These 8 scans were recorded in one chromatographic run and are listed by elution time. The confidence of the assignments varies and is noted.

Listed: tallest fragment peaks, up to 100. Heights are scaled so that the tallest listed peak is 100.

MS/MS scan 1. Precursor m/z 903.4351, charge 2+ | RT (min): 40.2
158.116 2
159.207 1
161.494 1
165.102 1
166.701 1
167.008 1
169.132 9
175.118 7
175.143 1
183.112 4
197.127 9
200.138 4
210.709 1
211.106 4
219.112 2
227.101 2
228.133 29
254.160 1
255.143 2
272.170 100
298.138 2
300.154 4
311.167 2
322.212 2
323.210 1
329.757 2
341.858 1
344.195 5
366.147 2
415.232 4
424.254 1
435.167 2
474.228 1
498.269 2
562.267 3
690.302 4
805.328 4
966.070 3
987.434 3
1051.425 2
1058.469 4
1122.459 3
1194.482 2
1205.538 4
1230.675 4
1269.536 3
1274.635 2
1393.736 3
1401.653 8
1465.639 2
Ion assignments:
| m/z | ion |
|---|---|
| 175.118 | y1 +R |
| 272.170 | y2 +P |
| 474.228 | y4 +SD |
| 690.302 | y6 +TN(deam) |
| 805.328 | y7 +D |
| 1051.425 | y9 +M(ox)V |
| 1122.459 | y10 +A |
| 1269.536 | y11 +F |
| 228.133 | b2 +LN |
| 254.160 | y2-H2O |
| 255.143 | y2-NH3 |
| 987.434 | y9-CH4SO |
| 1058.469 | y10-CH4SO |
| 1205.538 | y11-CH4SO |
| 211.106 | b2-NH3 |
| 323.210 | b3-H2O |
| 1401.653 | b13-H2O |
| 200.138 | a2 |
| 169.132 | int. PV-CO |
| 197.127 | int. PV |
| 219.112 | int. FA |
| 344.195 | int. PVF |
| 366.147 | int. FAM(ox) |
| 415.232 | int. PVFA |
| 424.254 | int. NIPV |
| 562.267 | int. PVFAM(ox) |
Peptide matches:
- LNIPVFAM(ox)VDTN(deam)SDPR - very likely, 95%
PTMs: oxidation on M8 and deamidation on N12; Precursor mass error: -6.0 ppm; Neutral mass: 1804.856 Da

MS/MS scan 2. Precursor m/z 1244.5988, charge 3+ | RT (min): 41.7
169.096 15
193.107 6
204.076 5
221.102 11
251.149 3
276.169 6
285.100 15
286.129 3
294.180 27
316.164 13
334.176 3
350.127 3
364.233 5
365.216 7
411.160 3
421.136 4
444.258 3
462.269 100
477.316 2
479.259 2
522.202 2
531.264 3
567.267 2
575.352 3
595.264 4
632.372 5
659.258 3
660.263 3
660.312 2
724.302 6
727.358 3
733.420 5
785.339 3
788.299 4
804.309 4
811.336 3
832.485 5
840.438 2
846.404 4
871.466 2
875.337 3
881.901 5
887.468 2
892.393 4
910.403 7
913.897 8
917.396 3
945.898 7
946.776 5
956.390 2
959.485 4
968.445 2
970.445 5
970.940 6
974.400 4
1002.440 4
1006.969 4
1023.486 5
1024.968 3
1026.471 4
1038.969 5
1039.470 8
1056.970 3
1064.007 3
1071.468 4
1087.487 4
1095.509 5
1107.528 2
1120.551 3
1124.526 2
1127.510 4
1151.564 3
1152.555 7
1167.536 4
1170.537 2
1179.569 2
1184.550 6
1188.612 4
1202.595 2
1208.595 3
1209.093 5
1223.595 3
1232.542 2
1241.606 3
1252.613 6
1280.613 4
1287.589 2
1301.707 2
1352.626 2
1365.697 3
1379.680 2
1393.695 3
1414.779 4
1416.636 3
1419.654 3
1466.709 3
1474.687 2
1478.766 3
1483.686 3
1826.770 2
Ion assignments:
| m/z | ion |
|---|---|
| 294.180 | y2 +FK |
| 365.216 | y3 +A |
| 462.269 | y4 +P |
| 575.352 | y5 +I |
| 632.372 | y6 +G |
| 733.420 | y7 +T |
| 832.485 | y8 +V |
| 1151.564 | y11 +GM(ox)D |
| 1252.613 | y12 +T |
| 1365.697 | y13 +I |
| 659.258 | b5 |
| 788.299 | b6 +E |
| 875.337 | b7 +S |
| 974.400 | b8 +V |
| 1087.487 | b9 +I |
| 945.898 | b16++ |
| 1002.440 | b17++ +I |
| 1127.510 | b19++ +HL |
| 276.169 | y2-H2O |
| 444.258 | y4-H2O |
| 1188.612 | y12-CH4SO |
| 1301.707 | y13-CH4SO |
| 1414.779 | y14-CH4SO |
| 956.390 | b8-H2O |
| 811.336 | b14-NH3++ |
| 316.164 | int. PAF |
| 364.233 | int. IHL |
| 411.160 | int. GTHD |
| 421.136 | int. TGM(ox)D |
| 477.316 | int. IHLL |
| 479.259 | int. DIHL |
| 522.202 | int. MM(diox)NL |
Peptide matches:
- HMM(diox)NLESVITYEGTHDIHLLITGM(ox)DVTGIPAFK - toss-up, 45%
- HM(diox)MNLESVITYEGTHDIHLLITGM(ox)DVTGIPAFK - toss-up, 45%
These differ only in where the modification sits.
Neutral mass: 3730.775 Da

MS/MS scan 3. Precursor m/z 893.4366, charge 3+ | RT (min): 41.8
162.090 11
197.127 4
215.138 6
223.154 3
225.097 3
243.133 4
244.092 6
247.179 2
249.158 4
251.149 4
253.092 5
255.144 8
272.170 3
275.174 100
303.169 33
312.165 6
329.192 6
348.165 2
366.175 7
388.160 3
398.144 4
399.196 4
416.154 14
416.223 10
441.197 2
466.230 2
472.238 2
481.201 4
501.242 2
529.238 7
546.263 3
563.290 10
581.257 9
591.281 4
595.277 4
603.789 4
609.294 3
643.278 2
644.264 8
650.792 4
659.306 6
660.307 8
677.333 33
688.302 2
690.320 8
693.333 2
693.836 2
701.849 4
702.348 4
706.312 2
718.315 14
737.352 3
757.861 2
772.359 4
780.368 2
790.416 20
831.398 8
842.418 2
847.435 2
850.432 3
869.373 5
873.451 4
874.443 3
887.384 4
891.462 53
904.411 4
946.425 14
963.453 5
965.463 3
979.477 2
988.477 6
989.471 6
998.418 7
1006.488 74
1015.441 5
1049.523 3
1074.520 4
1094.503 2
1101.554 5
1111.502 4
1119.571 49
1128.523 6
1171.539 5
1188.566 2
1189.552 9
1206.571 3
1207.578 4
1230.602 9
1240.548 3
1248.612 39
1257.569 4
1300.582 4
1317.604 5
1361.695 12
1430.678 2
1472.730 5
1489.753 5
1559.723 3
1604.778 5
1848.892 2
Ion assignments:
| m/z | ion |
|---|---|
| 272.170 | y2 +PR |
| 329.192 | y3 +G |
| 416.223 | y4 +S |
| 563.290 | y5 +F |
| 677.333 | y6 +N |
| 790.416 | y7 +I |
| 891.462 | y8 +T |
| 1006.488 | y9 +D |
| 1119.571 | y10 +I |
| 1248.612 | y11 +E |
| 1361.695 | y12 +L |
| 1489.753 | y13 +Q |
| 1604.778 | y14 +D |
| 1049.523 | y18++ |
| 1188.566 | y20++ +YD |
| 303.169 | b2 +(+26)-YL |
| 466.230 | b3 +Y |
| 581.257 | b4 +D |
| 718.315 | b5 +H |
| 831.398 | b6 +L |
| 946.425 | b7 +D |
| 1074.520 | b8 +K |
| 1189.552 | b9 +D |
| 595.277 | b9++ |
| 1317.604 | b10 +Q |
| 659.306 | b10++ |
| 1430.678 | b11 +L |
| 1559.723 | b12 +E |
| 780.368 | b12++ |
| 255.144 | y2-NH3 |
| 312.165 | y3-NH3 |
| 399.196 | y4-NH3 |
| 546.263 | y5-NH3 |
| 660.307 | y6-NH3 |
| 873.451 | y8-H2O |
| 874.443 | y8-NH3 |
| 988.477 | y9-H2O |
| 989.471 | y9-NH3 |
| 1101.554 | y10-H2O |
| 1230.602 | y11-H2O |
| 1472.730 | y13-NH3 |
| 1171.539 | b9-H2O |
| 1300.582 | b10-NH3 |
| 650.792 | b10-NH3++ |
| 162.090 | a1 |
| 275.174 | a2 |
| 690.320 | a5 |
| 197.127 | int. TI-H2O |
| 215.138 | int. TI |
| 223.154 | int. HL-CO |
| 225.097 | int. DH-CO |
| 243.133 | int. LE |
| 244.092 | int. DQ |
| 251.149 | int. HL |
| 253.092 | int. DH |
| 366.175 | int. DHL |
| 416.154 | int. YDH |
| 472.238 | int. LDKD |
| 481.201 | int. DHLD |
| 529.238 | int. LYDH |
Peptide matches:
- (+26)-YLYDHLDKDQLEIDTINFSGPR - very likely, 90%
PTMs: an acetaldehyde adduct on the N-terminus; Precursor mass error: -5.4 ppm; Neutral mass: 2677.288 Da

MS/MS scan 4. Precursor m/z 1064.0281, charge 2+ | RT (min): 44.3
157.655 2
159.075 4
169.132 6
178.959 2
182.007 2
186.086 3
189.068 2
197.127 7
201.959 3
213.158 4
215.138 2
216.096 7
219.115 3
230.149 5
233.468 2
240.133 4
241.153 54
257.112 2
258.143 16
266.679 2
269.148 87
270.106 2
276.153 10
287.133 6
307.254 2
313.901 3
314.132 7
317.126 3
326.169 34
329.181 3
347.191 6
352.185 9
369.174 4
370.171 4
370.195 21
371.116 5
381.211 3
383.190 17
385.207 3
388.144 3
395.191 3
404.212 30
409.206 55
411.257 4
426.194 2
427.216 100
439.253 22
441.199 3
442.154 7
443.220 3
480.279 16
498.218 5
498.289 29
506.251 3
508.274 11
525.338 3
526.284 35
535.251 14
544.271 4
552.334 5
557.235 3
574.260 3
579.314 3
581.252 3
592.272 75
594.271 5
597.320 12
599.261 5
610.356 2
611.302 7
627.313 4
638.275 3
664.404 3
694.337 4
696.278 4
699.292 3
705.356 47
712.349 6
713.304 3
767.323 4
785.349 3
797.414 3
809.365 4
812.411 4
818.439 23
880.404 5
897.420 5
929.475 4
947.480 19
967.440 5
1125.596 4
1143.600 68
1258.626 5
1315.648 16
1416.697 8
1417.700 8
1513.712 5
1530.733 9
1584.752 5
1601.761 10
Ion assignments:
| m/z | ion |
|---|---|
| 276.153 | y2 +EK |
| 347.191 | y3 +A |
| 404.212 | y4 +G |
| 535.251 | y5 +M |
| 592.272 | y6 +G |
| 705.356 | y7 +I |
| 818.439 | y8 +I |
| 947.480 | y9 +E |
| 1143.600 | y11 +PV |
| 1258.626 | y12 +D |
| 1315.648 | y13 +G |
| 1416.697 | y14 +T |
| 1530.733 | y15 +N |
| 1601.761 | y16 +A |
| 269.148 | b2 +(+26)-IE |
| 370.195 | b3 +T |
| 427.216 | b4 +G |
| 526.284 | b5 +V |
| 597.320 | b6 +A |
| 812.411 | b8 +NT |
| 258.143 | y2-H2O |
| 329.181 | y3-H2O |
| 574.260 | y6-H2O |
| 929.475 | y9-H2O |
| 1125.596 | y11-H2O |
| 1513.712 | y15-NH3 |
| 1584.752 | y16-NH3 |
| 352.185 | b3-H2O |
| 409.206 | b4-H2O |
| 508.274 | b5-H2O |
| 579.314 | b6-H2O |
| 694.337 | b7-NH3 |
| 241.153 | a2 |
| 498.289 | a5 |
| 159.075 | int. TG |
| 169.132 | int. PV-CO |
| 186.086 | int. AN |
| 189.068 | int. GM |
| 197.127 | int. PV |
| 216.096 | int. NT |
| 270.106 | int. GDP |
| 287.133 | int. ANT |
| 317.126 | int. GMGA |
| 326.169 | int. PVE |
| 369.174 | int. GDPV |
| 388.144 | int. NTGD |
| 439.253 | int. PVEI |
| 552.334 | int. PVEII |
| 1417.700 | y14 isotope |
Peptide matches:
- (+26)-IETGVANTGDPVEIIGMGAEK - very likely, 90%
PTMs: an acetaldehyde adduct on the N-terminus; Precursor mass error: -7.0 ppm; Neutral mass: 2126.042 Da

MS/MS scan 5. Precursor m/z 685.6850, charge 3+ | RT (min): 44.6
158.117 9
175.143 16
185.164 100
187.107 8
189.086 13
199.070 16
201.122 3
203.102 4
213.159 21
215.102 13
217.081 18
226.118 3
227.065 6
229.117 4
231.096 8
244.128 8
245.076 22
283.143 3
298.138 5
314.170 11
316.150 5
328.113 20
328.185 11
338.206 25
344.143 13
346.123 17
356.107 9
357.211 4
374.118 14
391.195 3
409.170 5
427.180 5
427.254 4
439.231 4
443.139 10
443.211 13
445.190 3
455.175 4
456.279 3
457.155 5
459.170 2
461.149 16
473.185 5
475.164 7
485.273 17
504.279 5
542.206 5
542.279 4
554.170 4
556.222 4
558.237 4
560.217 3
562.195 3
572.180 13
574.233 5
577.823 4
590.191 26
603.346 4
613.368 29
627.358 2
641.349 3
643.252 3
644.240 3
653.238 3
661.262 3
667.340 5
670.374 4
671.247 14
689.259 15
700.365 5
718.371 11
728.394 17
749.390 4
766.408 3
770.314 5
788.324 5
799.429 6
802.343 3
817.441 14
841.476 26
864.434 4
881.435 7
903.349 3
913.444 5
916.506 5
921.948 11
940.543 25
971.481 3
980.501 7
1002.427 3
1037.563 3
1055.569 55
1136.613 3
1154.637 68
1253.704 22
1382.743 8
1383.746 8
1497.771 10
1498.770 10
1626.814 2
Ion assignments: none
Peptide matches: no confident match
Neutral mass: 2054.033 Da

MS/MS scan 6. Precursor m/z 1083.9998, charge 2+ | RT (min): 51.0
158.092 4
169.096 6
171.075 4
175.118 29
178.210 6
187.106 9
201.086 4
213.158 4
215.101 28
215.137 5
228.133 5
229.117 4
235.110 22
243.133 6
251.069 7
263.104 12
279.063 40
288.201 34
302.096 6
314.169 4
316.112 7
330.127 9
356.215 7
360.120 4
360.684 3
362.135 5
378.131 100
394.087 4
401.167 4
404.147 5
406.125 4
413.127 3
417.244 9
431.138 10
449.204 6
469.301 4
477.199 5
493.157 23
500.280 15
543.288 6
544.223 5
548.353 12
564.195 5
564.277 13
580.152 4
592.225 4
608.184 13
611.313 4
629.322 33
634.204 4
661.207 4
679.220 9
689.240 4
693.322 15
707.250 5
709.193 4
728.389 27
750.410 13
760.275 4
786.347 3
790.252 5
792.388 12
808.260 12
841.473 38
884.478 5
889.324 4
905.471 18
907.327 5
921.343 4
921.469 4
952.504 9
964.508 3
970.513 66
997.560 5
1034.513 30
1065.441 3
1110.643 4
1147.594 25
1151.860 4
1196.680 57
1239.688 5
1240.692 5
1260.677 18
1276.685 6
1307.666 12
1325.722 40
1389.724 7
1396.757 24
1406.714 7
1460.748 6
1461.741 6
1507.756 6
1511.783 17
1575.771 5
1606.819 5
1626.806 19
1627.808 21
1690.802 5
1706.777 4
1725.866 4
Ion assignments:
| m/z | ion |
|---|---|
| 175.118 | y1 +R |
| 288.201 | y2 +I |
| 417.244 | y3 +E |
| 564.277 | y4 +M(ox) |
| 693.322 | y5 +E |
| 792.388 | y6 +V |
| 905.471 | y7 +L |
| 1034.513 | y8 +E |
| 1147.594 | y9 +L |
| 1260.677 | y10 +L |
| 1389.724 | y11 +E |
| 1460.748 | y12 +A |
| 1575.771 | y13 +D |
| 1690.802 | y14 +D |
| 215.101 | b2 +VD |
| 378.131 | b3 +M(diox) |
| 477.199 | b4 +V |
| 592.225 | b5 +D |
| 707.250 | b6 +D |
| 907.327 | b8 +AE |
| 158.092 | y1-NH3 |
| 500.280 | y4-CH4SO |
| 629.322 | y5-CH4SO |
| 728.389 | y6-CH4SO |
| 841.473 | y7-CH4SO |
| 970.513 | y8-CH4SO |
| 1196.680 | y10-CH4SO |
| 1325.722 | y11-CH4SO |
| 1396.757 | y12-CH4SO |
| 1511.783 | y13-CH4SO |
| 1626.806 | y14-CH4SO |
| 360.120 | b3-H2O |
| 689.240 | b6-H2O |
| 760.275 | b7-H2O |
| 889.324 | b8-H2O |
| 187.106 | a2 |
| 449.204 | a4 |
| 302.096 | int. DDA |
| 314.169 | int. AEL |
| 316.112 | int. DAE |
| 330.127 | int. VDD |
| 356.215 | int. ELL |
| 401.167 | int. VDDA |
| 406.125 | int. EM(ox)E |
| 431.138 | int. DDAE |
| 469.301 | int. LLEL |
| 493.157 | int. DM(diox)VD |
| 1461.741 | y12 isotope |
| 1627.808 | y14-CH4SO isotope |
Peptide matches:
- VDM(diox)VDDAELLELVEM(ox)EIR - very likely, 90%
PTMs: dioxidation on M3 and oxidation on M15; Precursor mass error: -10.2 ppm; Neutral mass: 2165.985 Da

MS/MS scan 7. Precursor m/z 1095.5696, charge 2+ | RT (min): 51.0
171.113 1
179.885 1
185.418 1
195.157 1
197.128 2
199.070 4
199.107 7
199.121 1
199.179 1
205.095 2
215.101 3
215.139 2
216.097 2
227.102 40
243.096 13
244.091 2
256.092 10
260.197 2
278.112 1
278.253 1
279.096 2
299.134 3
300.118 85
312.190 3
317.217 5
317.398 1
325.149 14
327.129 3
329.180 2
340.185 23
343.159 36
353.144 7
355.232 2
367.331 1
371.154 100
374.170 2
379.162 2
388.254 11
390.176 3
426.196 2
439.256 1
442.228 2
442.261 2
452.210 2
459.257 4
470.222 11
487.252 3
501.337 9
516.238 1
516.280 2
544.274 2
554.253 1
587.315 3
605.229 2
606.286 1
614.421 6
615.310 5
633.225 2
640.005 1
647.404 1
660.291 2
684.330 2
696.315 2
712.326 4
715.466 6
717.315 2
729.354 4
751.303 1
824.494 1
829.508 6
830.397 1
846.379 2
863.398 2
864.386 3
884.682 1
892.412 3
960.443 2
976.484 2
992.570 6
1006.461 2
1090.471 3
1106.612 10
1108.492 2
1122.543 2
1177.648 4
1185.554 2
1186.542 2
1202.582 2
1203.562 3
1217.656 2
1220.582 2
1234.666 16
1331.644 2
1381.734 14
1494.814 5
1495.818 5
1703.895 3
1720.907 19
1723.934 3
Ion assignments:
| m/z | ion |
|---|---|
| 260.197 | y2 +IK |
| 317.217 | y3 +G |
| 388.254 | y4 +A |
| 501.337 | y5 +L |
| 614.421 | y6 +L |
| 715.466 | y7 +T |
| 829.508 | y8 +N |
| 992.570 | y9 +Y |
| 1106.612 | y10 +N |
| 1177.648 | y11 +A |
| 1234.666 | y12 +G |
| 1381.734 | y13 +F |
| 1494.814 | y14 +I |
| 1720.907 | y16 +PE |
| 243.096 | b2 +(+26)-TD |
| 300.118 | b3 +G |
| 371.154 | b4 +A |
| 470.222 | b5 +V |
| 696.315 | b7 +PE |
| 1217.656 | y12-NH3 |
| 1703.895 | y16-NH3 |
| 353.144 | b4-H2O |
| 452.210 | b5-H2O |
| 215.101 | a2 |
| 343.159 | a4 |
| 442.228 | a5 |
| 171.113 | int. AV |
| 197.128 | int. VP |
| 199.107 | int. PE-CO |
| 205.095 | int. FG |
| 215.139 | int. TL |
| 216.097 | int. NT |
| 227.102 | int. PE |
| 244.091 | int. DGA |
| 278.112 | int. NY |
| 329.180 | int. NTL |
| 340.185 | int. PEI |
| 355.232 | int. LLAG |
| 379.162 | int. YNT |
| 390.176 | int. FGAN |
| 442.261 | int. NTLL |
| 487.252 | int. PEIF |
| 544.274 | int. PEIFG |
| 615.310 | int. PEIFGA |
| 1495.818 | y14 isotope |
Peptide matches:
- (+26)-TDGAVPEIFGANYNTLLAGIK - very likely, 90%
PTMs: an acetaldehyde adduct on the N-terminus; Precursor mass error: -5.6 ppm; Neutral mass: 2189.125 Da

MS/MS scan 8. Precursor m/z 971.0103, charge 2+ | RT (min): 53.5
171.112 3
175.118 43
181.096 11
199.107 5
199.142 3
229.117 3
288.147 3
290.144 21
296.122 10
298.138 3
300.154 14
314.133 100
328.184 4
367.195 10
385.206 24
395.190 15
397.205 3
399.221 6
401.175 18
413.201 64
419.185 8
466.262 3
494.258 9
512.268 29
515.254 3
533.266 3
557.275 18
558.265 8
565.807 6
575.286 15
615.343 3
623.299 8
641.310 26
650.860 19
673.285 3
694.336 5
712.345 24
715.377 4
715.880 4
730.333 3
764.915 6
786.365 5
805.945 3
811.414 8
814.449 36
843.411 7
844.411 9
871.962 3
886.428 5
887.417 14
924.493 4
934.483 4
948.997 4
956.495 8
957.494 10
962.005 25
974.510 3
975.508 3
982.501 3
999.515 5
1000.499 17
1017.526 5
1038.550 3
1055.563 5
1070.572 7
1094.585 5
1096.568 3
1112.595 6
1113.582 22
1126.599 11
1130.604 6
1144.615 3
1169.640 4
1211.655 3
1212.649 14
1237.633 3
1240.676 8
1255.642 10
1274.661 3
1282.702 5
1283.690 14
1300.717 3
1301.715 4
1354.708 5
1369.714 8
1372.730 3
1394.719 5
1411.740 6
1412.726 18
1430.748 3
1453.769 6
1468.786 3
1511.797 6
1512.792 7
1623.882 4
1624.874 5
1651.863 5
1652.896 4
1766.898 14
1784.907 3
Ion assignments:
| m/z | ion |
|---|---|
| 175.118 | y1 +R |
| 290.144 | y2 +D |
| 419.185 | y3 +E |
| 575.286 | y4 +R |
| 1017.526 | y8 |
| 1130.604 | y9 +I |
| 565.807 | y9++ |
| 615.343 | y10++ +V |
| 1300.717 | y11 +A |
| 650.860 | y11++ |
| 715.377 | y12++ +E |
| 764.915 | y13++ +V |
| 814.449 | y14++ +V |
| 871.962 | y15++ +D |
| 199.107 | b2 +(ac)-VG |
| 314.133 | b3 +D |
| 413.201 | b4 +V |
| 512.268 | b5 +V |
| 641.310 | b6 +E |
| 712.345 | b7 +A |
| 811.414 | b8 +V |
| 924.493 | b9 +I |
| 1766.898 | b16 |
| 401.175 | y3-H2O |
| 557.275 | y4-H2O |
| 558.265 | y4-NH3 |
| 673.285 | y5-NH3 |
| 786.365 | y6-NH3 |
| 886.428 | y7-H2O |
| 887.417 | y7-NH3 |
| 999.515 | y8-H2O |
| 1000.499 | y8-NH3 |
| 1112.595 | y9-H2O |
| 1113.582 | y9-NH3 |
| 1211.655 | y10-H2O |
| 1212.649 | y10-NH3 |
| 1282.702 | y11-H2O |
| 1283.690 | y11-NH3 |
| 1411.740 | y12-H2O |
| 1412.726 | y12-NH3 |
| 1511.797 | y13-NH3 |
| 181.096 | b2-H2O |
| 296.122 | b3-H2O |
| 395.190 | b4-H2O |
| 494.258 | b5-H2O |
| 623.299 | b6-H2O |
| 694.336 | b7-H2O |
| 171.112 | a2 |
| 385.206 | a4 |
| 962.005 | p-H2O++ |
| 199.142 | int. VV |
| 229.117 | int. VE |
| 300.154 | int. VEA |
| 328.184 | int. VVE |
| 399.221 | int. VVEA |
| 715.880 | y12++ isotope |
| 1301.715 | y11 isotope |
| 1512.792 | y13-NH3 isotope |
Peptide matches:
- (ac)-VGDVVEAVILTLDREDR - very likely, 85%
PTMs: acetylation on the N-terminus; Precursor mass error: -7.9 ppm; Neutral mass: 1940.006 Da

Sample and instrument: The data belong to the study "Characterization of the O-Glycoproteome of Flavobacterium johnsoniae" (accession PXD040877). Sample origin: Flavobacterium johnsoniae UW101. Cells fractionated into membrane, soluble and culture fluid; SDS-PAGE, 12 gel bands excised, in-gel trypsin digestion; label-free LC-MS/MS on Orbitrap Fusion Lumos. Sample details: strain: UW101; material: soluble fraction; extract: SDS-PAGE gel bands, trypsin digest. Protein digestion was performed with trypsin. Measured on Orbitrap Fusion Lumos.